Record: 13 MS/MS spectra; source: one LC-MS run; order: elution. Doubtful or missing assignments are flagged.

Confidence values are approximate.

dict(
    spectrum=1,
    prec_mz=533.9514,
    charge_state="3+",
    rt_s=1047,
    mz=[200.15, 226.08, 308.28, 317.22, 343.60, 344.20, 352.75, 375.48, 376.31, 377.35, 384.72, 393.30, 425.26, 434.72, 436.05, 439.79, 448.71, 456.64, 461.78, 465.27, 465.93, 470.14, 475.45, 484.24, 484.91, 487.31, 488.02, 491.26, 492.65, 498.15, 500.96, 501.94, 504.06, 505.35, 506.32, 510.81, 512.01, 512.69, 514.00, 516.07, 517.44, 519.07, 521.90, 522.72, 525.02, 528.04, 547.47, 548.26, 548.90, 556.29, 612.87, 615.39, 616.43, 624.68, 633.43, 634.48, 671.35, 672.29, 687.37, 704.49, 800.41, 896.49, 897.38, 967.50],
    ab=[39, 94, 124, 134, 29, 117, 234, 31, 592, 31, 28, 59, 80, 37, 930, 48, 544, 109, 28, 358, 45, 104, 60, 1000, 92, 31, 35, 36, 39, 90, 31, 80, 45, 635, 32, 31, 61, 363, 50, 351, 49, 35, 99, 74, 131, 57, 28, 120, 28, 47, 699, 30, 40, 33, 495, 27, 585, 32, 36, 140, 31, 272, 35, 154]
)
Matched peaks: 376.31 (y1 +K[+229.1629]), 505.35 (y2 +E), 633.43 (y3 +Q), 317.22 (y3++), 704.49 (y4 +A), 352.75 (y4++), 465.27 (y6++ +PQ), 344.20 (b1 +[+229.1629]-N), 556.29 (b3 +PD), 671.35 (b4 +D), 384.72 (b5++ +P), 896.49 (b6 +Q), 448.71 (b6++), 967.50 (b7 +A), 484.24 (b7++), 548.26 (b8++ +Q), 612.87 (b9++ +E), 487.31 (y2-H2O), 615.39 (y3-H2O), 616.43 (y3-NH3), 687.37 (y4-NH3), 439.79 (b6-H2O++), 377.35 (y1 isotope), 506.32 (y2 isotope), 634.48 (y3 isotope), 672.29 (b4 isotope), 897.38 (b6 isotope)
ID: [+229.1629]-NPDDPQAQEK[+229.1629] [very strong]
Precursor mass error: +1.1 ppm
Intensity explained: 64%
Order not shown by the fragments: P2-D3

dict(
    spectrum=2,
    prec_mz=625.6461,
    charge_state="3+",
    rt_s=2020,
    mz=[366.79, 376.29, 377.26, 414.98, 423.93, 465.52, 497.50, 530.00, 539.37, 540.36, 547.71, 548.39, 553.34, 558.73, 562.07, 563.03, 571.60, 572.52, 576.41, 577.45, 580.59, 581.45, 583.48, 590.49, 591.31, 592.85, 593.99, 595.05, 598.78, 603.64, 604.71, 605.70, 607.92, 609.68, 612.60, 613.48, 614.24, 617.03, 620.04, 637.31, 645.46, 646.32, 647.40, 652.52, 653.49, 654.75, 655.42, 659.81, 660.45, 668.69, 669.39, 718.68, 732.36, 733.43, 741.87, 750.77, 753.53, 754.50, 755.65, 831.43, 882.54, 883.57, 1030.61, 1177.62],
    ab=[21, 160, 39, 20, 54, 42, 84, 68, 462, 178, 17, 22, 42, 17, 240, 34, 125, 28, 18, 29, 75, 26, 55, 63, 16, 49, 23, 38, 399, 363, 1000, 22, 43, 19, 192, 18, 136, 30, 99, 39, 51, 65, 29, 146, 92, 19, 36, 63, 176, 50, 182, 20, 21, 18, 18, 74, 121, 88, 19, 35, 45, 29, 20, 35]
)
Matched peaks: 376.29 (y1 +K[+229.1629]), 539.37 (y2 +Y), 652.52 (y3 +L), 753.53 (y4 +T), 882.54 (y5 +E), 645.46 (b3 +[+229.1629]-M[+15.9949]MH), 732.36 (b4 +S), 366.79 (b4++), 423.93 (b5++ +N), 497.50 (b6++ +M[+15.9949]), 562.07 (b7++ +E), 612.60 (b8++ +T), 620.04 (p-H2O+++), 540.36 (y2 isotope), 883.57 (y5 isotope)
ID: [+229.1629]-M[+15.9949]MHSNM[+15.9949]ETLYK[+229.1629] [moderate]; or [+229.1629]-MM[+15.9949]HSNM[+15.9949]ETLYK[+229.1629] [very weak]
Localization is not certain.

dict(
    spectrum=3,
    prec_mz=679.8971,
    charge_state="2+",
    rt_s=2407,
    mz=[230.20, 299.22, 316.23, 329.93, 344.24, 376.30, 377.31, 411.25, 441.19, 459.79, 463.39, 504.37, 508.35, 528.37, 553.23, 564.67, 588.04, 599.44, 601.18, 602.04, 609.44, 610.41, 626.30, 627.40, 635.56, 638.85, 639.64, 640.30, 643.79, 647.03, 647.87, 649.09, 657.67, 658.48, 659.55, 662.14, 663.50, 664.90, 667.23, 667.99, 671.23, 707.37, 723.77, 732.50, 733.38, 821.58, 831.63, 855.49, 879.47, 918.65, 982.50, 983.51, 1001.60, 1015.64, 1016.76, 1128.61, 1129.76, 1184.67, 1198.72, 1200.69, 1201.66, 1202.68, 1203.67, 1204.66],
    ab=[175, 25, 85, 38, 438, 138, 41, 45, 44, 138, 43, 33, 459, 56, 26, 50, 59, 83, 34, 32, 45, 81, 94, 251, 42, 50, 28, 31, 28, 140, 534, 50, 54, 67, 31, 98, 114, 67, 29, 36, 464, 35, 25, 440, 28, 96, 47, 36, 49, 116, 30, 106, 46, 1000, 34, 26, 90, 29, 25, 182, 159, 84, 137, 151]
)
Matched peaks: 376.30 (y1 +K[+229.1629]), 504.37 (y2 +Q), 732.50 (y4 +PM), 831.63 (y5 +V), 918.65 (y6 +S), 459.79 (y6++), 1015.64 (y7 +P), 508.35 (y7++), 344.24 (b1 +[+229.1629]-N), 441.19 (b2 +P), 528.37 (b3 +S), 627.40 (b4 +V), 855.49 (b6 +PM), 983.51 (b7 +Q), 609.44 (b4-H2O), 610.41 (b4-NH3), 707.37 (b5-NH3), 316.23 (a1), 599.44 (a4), 671.23 (p-H2O++), 377.31 (y1 isotope), 733.38 (y4 isotope), 1016.76 (y7 isotope)
ID: [+229.1629]-NPSVPMQK[+229.1629] [very strong]
Precursor mass error: +0.2 ppm
Intensity explained: 57%
Order not shown by the fragments: P5-M6

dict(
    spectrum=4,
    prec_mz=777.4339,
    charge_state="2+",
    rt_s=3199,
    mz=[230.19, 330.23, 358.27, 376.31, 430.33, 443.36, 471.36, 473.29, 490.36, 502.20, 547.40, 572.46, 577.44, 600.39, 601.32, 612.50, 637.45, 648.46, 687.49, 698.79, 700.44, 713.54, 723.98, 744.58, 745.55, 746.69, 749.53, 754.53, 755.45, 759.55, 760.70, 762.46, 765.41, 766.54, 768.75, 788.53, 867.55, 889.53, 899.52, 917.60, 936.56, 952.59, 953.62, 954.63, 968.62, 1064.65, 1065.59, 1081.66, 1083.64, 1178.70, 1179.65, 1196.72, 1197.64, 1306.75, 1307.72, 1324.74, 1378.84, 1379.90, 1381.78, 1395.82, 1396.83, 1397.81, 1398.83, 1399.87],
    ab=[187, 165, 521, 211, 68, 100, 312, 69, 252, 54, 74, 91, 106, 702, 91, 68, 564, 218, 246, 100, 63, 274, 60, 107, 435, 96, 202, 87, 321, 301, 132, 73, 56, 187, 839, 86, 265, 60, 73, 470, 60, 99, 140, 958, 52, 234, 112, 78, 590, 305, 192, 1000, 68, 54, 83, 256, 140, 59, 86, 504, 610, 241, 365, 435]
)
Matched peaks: 376.31 (y1 +K[+229.1629]), 490.36 (y2 +N), 637.45 (y3 +F), 766.54 (y4 +E), 867.55 (y5 +T), 954.63 (y6 +S), 1083.64 (y7 +E), 1196.72 (y8 +L), 358.27 (b1 +[+229.1629]-Q), 471.36 (b2 +L), 600.39 (b3 +E), 687.49 (b4 +S), 788.53 (b5 +T), 917.60 (b6 +E), 1064.65 (b7 +F), 1178.70 (b8 +N), 473.29 (y2-NH3), 749.53 (y4-NH3), 936.56 (y6-H2O), 899.52 (b6-H2O), 330.23 (a1), 443.36 (a2), 572.46 (a3), 889.53 (a6), 768.75 (p-H2O++), 601.32 (b3 isotope), 1197.64 (y8 isotope)
ID: [+229.1629]-QLESTEFNK[+229.1629] [very strong]
Precursor mass error: +1.9 ppm
Intensity explained: 58%
Order not shown by the fragments: none

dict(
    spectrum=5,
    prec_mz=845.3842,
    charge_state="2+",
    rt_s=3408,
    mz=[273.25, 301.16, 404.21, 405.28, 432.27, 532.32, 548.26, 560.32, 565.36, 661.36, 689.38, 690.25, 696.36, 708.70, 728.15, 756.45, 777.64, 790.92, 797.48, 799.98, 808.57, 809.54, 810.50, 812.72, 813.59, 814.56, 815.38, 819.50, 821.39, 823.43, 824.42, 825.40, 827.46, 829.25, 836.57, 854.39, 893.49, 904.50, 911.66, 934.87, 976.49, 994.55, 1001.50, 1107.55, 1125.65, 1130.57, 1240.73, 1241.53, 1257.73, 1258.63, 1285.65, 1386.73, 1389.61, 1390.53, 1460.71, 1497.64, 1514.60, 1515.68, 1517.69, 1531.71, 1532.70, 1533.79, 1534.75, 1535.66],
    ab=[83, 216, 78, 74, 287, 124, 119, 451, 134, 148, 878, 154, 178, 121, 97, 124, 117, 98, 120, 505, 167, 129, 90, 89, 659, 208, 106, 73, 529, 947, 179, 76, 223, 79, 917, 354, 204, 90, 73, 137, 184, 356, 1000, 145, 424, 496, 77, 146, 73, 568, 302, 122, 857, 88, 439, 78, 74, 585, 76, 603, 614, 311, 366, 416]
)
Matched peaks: 405.28 (y3 +TER), 565.36 (y4 +C[+57.0215]), 696.36 (y5 +M), 797.48 (y6 +T), 854.39 (y7 +G), 1001.50 (y8 +F), 1130.57 (y9 +E), 1258.63 (y10 +Q), 1389.61 (y11 +M), 301.16 (b1 +[+229.1629]-A), 432.27 (b2 +M), 560.32 (b3 +Q), 689.38 (b4 +E), 893.49 (b6 +FG), 994.55 (b7 +T), 1125.65 (b8 +M), 1285.65 (b9 +C[+57.0215]), 1386.73 (b10 +T), 1515.68 (b11 +E), 548.26 (y4-NH3), 1240.73 (y10-H2O), 1241.53 (y10-NH3), 819.50 (b5-NH3), 976.49 (b7-H2O), 1107.55 (b8-H2O), 1497.64 (b11-H2O), 273.25 (a1), 404.21 (a2), 532.32 (a3), 661.36 (a4), 808.57 (a5), 1257.73 (a9), 836.57 (p-H2O++), 690.25 (b4 isotope), 1390.53 (y11 isotope)
ID: [+229.1629]-AMQEFGTMC[+57.0215]TER [very strong]
Precursor mass error: +0.9 ppm
Intensity explained: 58%
Order not shown by the fragments: none

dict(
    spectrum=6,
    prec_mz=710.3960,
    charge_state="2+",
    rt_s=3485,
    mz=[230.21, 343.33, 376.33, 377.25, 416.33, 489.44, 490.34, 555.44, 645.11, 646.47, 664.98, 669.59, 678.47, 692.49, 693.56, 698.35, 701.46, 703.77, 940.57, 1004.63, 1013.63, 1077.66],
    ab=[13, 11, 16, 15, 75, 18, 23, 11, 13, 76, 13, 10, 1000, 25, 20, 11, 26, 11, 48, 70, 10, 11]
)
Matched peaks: 416.33 (y3 +IQR), 1004.63 (b8), 701.46 (p-H2O++)
ID: [+229.1629]-IGM[+15.9949]GATLDIQR [weak]

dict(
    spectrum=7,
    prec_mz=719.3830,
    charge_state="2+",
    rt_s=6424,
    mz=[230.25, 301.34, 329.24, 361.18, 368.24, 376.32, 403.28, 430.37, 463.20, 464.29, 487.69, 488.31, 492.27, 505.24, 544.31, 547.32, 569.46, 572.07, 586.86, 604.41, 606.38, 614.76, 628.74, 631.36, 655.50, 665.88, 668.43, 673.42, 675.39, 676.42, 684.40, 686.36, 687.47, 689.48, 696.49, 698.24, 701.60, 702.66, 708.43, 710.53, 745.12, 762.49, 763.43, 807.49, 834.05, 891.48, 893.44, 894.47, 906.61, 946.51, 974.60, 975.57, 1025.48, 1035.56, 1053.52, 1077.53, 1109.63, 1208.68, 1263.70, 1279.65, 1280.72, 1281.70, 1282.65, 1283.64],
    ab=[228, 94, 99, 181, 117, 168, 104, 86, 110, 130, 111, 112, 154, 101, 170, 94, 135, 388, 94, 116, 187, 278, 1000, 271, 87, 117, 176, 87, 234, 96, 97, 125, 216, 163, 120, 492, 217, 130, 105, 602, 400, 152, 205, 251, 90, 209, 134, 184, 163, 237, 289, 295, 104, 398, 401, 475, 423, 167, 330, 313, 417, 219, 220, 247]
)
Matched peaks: 403.28 (y3 +VER), 631.36 (y5 +VE), 946.51 (y7 +WE), 1109.63 (y8 +Y), 329.24 (b1 +[+229.1629]-V), 492.27 (b2 +Y), 807.49 (b4 +WE), 906.61 (b5 +V), 1035.56 (b6 +E), 1263.70 (b8 +VE), 301.34 (a1), 464.29 (a2), 710.53 (p-H2O++)
ID: [+229.1629]-VYWEVEVER [very strong]
Precursor mass error: +0.8 ppm
Intensity explained: 23%
Order not shown by the fragments: W3-E4, V7-E8

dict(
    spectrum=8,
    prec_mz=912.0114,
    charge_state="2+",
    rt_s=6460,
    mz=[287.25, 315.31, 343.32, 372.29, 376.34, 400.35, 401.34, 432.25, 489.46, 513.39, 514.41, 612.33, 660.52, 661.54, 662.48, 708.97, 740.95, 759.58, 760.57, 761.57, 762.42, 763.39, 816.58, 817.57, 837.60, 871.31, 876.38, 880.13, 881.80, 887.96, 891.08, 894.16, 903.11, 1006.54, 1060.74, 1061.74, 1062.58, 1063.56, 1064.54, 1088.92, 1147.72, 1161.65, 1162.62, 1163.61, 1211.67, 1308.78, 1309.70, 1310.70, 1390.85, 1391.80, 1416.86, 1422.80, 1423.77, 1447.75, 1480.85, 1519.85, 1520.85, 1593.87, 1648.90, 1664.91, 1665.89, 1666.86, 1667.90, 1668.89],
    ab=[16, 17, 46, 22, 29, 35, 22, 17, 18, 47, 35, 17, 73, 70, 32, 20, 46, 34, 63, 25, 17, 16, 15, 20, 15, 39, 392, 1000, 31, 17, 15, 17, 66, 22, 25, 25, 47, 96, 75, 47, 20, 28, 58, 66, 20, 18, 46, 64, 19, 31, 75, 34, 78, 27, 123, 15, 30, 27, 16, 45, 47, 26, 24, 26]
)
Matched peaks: 376.34 (y1 +K[+229.1629]), 489.46 (y2 +L), 1211.67 (y8), 1480.85 (y11 +PTA), 740.95 (y11++), 343.32 (b1 +[+229.1629]-L), 1447.75 (b11), 1006.54 (y6-NH3), 513.39 (a3), 903.11 (p-H2O++)
ID: [+229.1629]-LPTASTC[+57.0215]M[+15.9949]NLLK[+229.1629] [strong]
Precursor mass error: -0.9 ppm
Intensity explained: 12%
Order not shown by the fragments: P2-A4, S5-L10

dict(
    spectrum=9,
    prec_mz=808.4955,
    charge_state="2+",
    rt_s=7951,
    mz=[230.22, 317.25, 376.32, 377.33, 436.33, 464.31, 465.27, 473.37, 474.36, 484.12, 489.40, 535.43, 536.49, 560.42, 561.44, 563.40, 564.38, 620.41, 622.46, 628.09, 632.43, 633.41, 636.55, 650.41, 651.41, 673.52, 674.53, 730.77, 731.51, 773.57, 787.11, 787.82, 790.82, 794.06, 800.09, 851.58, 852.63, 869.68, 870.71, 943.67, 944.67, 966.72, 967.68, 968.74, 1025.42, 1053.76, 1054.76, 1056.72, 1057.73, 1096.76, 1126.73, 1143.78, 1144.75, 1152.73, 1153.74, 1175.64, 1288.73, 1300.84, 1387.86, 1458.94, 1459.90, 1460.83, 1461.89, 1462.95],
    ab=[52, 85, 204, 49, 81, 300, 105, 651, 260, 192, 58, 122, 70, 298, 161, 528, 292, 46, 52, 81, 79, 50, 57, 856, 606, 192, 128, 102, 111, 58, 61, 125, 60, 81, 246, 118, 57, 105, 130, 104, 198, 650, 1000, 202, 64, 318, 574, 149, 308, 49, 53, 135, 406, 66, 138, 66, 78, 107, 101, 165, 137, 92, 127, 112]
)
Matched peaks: 376.32 (y1 +K[+229.1629]), 473.37 (y2 +P), 560.42 (y3 +S), 673.52 (y4 +L), 869.68 (y6 +PV), 966.72 (y7 +P), 484.12 (y7++), 1053.76 (y8 +S), 1152.73 (y9 +V), 317.25 (b1 +[+229.1629]-S), 464.31 (b2 +F), 563.40 (b3 +V), 650.41 (b4 +S), 943.67 (b7 +PPV), 1056.72 (b8 +L), 1143.78 (b9 +S), 851.58 (y6-H2O), 632.43 (b4-H2O), 1126.73 (b9-NH3), 436.33 (a2), 535.43 (a3), 622.46 (a4), 377.33 (y1 isotope), 465.27 (b2 isotope), 474.36 (y2 isotope)
ID: [+229.1629]-SFVSPPVLSPK[+229.1629] [very strong]
Precursor mass error: +0.8 ppm
Intensity explained: 47%
Order not shown by the fragments: P6-V7

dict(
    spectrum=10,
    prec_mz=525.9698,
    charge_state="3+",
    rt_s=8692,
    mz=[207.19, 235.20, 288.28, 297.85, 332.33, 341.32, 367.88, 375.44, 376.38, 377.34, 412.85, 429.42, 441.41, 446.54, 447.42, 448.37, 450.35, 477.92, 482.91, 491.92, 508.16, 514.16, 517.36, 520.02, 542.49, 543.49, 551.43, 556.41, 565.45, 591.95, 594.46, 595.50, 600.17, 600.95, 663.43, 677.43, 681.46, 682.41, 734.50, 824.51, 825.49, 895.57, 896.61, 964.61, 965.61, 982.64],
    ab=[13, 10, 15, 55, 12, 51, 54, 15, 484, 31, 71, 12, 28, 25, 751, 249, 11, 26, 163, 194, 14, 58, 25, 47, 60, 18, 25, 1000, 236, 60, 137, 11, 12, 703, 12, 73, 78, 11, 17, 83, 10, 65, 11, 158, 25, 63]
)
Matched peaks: 376.38 (y1 +K[+229.1629]), 447.42 (y2 +A), 594.46 (y3 +F), 297.85 (y3++), 681.46 (y4 +S), 341.32 (y4++), 677.43 (b4), 824.51 (b5 +F), 412.85 (b5++), 895.57 (b6 +A), 982.64 (b7 +S), 491.92 (b7++), 565.45 (b8++ +F), 600.95 (b9++ +A), 367.88 (y5-H2O++), 441.41 (y6-H2O++), 551.43 (y8-H2O++), 964.61 (b7-H2O), 482.91 (b7-H2O++), 556.41 (b8-H2O++), 591.95 (b9-H2O++), 520.02 (p-H2O+++), 377.34 (y1 isotope), 595.50 (y3 isotope), 682.41 (y4 isotope), 825.49 (b5 isotope), 896.61 (b6 isotope)
ID: [+229.1629]-VQGYFASFAK[+229.1629] [very strong]
Precursor mass error: +0.8 ppm
Intensity explained: 88%
Order not shown by the fragments: V1-Y4

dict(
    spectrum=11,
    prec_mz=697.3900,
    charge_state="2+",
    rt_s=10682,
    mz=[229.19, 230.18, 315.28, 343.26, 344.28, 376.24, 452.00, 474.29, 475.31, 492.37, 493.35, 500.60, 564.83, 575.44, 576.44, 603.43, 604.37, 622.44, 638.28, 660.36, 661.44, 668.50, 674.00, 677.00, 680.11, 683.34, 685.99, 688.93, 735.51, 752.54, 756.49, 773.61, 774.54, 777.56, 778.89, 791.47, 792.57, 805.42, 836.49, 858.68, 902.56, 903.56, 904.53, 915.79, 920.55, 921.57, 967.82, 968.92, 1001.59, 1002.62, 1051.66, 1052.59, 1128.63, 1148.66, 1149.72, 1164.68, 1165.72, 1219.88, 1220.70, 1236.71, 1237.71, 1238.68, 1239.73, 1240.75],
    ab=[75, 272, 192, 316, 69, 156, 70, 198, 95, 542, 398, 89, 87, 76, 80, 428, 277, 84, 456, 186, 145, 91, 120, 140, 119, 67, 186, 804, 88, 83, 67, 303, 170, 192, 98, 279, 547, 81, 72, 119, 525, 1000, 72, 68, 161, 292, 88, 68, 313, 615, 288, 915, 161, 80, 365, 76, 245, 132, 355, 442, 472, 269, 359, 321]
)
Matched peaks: 492.37 (y4), 791.47 (y7 +GLE), 920.55 (y8 +E), 1051.66 (y9 +M), 343.26 (b1 +[+229.1629]-L), 474.29 (b2 +M), 603.43 (b3 +E), 660.36 (b4 +G), 773.61 (b5 +L), 902.56 (b6 +E), 1001.59 (b7 +V), 1148.66 (b8 +F), 229.19 (y2-NH3), 376.24 (y3-NH3), 756.49 (b5-NH3), 315.28 (a1), 575.44 (a3), 774.54 (b5 isotope)
ID: [+229.1629]-LMEGLEVFAR [very strong]
Precursor mass error: +1.2 ppm
Intensity explained: 28%
Order not shown by the fragments: A9-R10

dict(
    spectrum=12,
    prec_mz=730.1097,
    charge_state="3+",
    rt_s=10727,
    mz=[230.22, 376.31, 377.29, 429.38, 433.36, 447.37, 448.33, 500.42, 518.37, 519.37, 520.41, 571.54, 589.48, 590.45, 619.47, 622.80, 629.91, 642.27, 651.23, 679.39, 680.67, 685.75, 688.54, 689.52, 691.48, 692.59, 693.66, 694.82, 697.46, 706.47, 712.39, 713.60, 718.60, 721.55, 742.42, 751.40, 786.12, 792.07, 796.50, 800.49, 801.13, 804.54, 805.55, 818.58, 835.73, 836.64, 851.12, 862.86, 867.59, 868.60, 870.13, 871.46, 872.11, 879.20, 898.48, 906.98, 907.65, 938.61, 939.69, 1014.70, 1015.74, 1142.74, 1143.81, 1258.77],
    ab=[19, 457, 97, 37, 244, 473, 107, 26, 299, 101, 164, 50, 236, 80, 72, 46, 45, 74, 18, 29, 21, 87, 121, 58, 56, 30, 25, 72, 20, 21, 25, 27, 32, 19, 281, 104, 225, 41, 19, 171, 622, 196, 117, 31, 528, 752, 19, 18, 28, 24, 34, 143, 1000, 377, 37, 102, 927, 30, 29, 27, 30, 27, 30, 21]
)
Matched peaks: 376.31 (y1 +K[+229.1629]), 447.37 (y2 +A), 518.37 (y3 +A), 589.48 (y4 +A), 688.54 (y5 +V), 691.48 (b4), 804.54 (b5 +L), 1014.70 (b7 +PI), 1142.74 (b8 +Q), 751.40 (b12++), 800.49 (b13++ +V), 835.73 (b14++ +A), 871.46 (b15++ +A), 906.98 (b16++ +A), 429.38 (y2-H2O), 500.42 (y3-H2O), 742.42 (b12-H2O++ or b12-NH3++), 377.29 (y1 isotope), 448.33 (y2 isotope), 519.37 (y3 isotope), 590.45 (y4 isotope), 689.52 (y5 isotope), 692.59 (b4 isotope), 805.55 (b5 isotope)
ID: [+229.1629]-YQAVLPIQTGSLVAAAK[+229.1629] [very strong]
Precursor mass error: +1.8 ppm
Intensity explained: 42%
Order not shown by the fragments: Y1-V4, P6-I7, T9-L12

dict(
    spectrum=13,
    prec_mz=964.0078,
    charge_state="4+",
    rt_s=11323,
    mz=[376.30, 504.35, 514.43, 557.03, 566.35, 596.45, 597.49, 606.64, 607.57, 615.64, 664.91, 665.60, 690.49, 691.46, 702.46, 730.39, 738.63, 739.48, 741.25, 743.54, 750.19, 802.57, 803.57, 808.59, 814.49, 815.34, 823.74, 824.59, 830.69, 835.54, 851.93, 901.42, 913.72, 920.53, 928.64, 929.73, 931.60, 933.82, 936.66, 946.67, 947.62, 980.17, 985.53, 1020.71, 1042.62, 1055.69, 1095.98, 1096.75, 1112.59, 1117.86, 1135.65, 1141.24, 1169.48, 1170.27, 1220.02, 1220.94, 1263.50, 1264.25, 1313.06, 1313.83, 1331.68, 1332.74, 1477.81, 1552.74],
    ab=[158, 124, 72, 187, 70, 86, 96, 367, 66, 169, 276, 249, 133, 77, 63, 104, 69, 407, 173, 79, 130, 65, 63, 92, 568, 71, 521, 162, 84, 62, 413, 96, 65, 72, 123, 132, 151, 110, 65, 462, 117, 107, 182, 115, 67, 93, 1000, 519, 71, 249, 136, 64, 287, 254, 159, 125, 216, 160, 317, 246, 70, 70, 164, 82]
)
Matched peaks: 376.30 (y1 +K[+229.1629]), 504.35 (y2 +Q), 690.49 (y3 +W), 1020.71 (y6 +GC[+57.0215]L), 1095.98 (y17++), 1169.48 (y18++ +F), 1220.02 (y19++ +T), 1263.50 (y20++ +S), 1313.06 (y21++ +V), 743.54 (b4), 830.69 (b5 +S), 929.73 (b6 +V), 664.91 (b10++), 946.67 (b15++), 1112.59 (b8-H2O), 802.57 (a5), 691.46 (y3 isotope)
ID: [+229.1629]-IWDVSVNSVVSTFPMGSTVLDQQLGC[+57.0215]LWQK[+229.1629] [strong]
Precursor mass error: +0.6 ppm
Intensity explained: 33%
Order not shown by the fragments: I1-V4, N7-V9, P14-M15, G16-L24, G25-L27

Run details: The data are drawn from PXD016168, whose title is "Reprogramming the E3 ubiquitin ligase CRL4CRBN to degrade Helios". Taxonomy: Homo sapiens. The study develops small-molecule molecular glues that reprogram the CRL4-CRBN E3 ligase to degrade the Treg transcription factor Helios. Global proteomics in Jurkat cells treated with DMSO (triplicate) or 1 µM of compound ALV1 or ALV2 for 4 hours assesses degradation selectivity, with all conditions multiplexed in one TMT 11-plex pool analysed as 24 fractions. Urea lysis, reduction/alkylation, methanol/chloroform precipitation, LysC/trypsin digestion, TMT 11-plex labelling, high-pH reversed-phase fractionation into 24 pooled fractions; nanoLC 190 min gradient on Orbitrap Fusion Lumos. Recorded for this sample: run type: fraction series; strain: Jurkat; material: cells; health: T-cell acute lymphoblastic leukemia cell line; time: 4 hours; tmt channels: vehicle (DMSO) x3, ALV1 1 µM, ALV2 1 µM; fraction: 11. The protease used was trypsin. Run on Orbitrap Fusion Lumos, fragmented with CID. Expect fragment mass errors of up to 0.5 m/z.